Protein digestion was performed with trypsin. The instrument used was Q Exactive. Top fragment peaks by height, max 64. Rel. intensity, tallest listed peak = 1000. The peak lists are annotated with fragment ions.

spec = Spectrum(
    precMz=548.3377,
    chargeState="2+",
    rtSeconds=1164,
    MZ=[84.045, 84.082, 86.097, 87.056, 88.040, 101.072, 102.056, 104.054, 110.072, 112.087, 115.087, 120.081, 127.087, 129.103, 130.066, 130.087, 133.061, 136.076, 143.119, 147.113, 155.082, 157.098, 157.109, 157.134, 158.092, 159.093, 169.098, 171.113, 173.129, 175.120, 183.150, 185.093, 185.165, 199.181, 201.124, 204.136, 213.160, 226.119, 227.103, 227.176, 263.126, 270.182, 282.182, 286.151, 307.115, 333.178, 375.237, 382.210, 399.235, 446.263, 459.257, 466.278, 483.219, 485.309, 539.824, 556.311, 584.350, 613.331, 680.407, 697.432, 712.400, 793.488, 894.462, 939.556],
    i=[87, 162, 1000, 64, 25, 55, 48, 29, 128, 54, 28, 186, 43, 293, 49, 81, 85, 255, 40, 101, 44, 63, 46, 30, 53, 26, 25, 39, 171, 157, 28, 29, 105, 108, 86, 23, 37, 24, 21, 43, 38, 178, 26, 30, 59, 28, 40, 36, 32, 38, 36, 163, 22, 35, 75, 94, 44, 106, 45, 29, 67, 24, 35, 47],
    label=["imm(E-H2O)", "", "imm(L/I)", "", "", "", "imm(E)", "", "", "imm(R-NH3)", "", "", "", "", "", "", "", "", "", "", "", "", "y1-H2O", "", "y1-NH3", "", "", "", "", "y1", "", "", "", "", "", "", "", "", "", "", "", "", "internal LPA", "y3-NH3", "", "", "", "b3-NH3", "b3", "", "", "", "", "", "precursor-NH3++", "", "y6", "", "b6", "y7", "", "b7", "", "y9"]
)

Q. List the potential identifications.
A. RIELPAIAGR
Confidence: almost certain, 99%